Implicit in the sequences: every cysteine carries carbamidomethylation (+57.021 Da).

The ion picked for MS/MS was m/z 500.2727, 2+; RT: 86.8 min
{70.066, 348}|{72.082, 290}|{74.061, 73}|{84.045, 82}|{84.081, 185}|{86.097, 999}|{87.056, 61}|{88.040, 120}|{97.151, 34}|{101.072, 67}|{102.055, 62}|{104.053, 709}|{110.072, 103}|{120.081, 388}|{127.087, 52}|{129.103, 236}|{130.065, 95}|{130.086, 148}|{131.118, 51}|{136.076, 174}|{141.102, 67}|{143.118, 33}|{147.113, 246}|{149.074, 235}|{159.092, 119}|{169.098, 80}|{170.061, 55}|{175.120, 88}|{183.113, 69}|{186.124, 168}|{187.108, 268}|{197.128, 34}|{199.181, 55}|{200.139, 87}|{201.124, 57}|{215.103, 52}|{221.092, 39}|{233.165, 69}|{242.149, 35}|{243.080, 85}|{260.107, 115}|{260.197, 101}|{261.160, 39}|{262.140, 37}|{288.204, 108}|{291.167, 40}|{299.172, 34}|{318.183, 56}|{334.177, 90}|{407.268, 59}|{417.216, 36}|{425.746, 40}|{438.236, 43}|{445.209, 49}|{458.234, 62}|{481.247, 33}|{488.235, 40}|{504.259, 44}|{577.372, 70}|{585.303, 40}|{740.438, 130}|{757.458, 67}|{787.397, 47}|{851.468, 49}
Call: MQYGLFLK
Confidence in the match: 0.99
Mods: none
Monoisotopic mass: 998.5259 Da
Precursor error: +4.9 ppm
Share of listed intensity explained: 55%
Cleavages seen: 5 of 7
Protein: DNA primase large subunit (Prim2, P33610)
Taxon: Mus musculus
Precursor neutral mass: 998.531 Da
Identified fragments: 84.045 -> imm(Q-NH3), 84.081 -> imm(K-NH3), 86.097 -> imm(L/I), 101.072 -> imm(Q), 104.053 -> imm(M), 120.081 -> imm(F), 129.103 -> y1-H2O, 130.086 -> y1-NH3, 136.076 -> imm(Y), 147.113 -> y1, 221.092 -> int. YG, 233.165 -> int. LF-CO, 243.080 -> b2-NH3, 260.107 -> b2, 260.197 -> y2, 261.160 -> int. LF, 318.183 -> int. GLF, 334.177 -> int. YGL, 407.268 -> y3, 481.247 -> int. YGLF, 577.372 -> y5, 740.438 -> y6, 851.468 -> y7-NH3

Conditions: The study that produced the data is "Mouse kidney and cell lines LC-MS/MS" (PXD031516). This one is from Mus musculus. Sample details: genotype: wild type. Proteins were digested with trypsin. Fragmentation: HCD.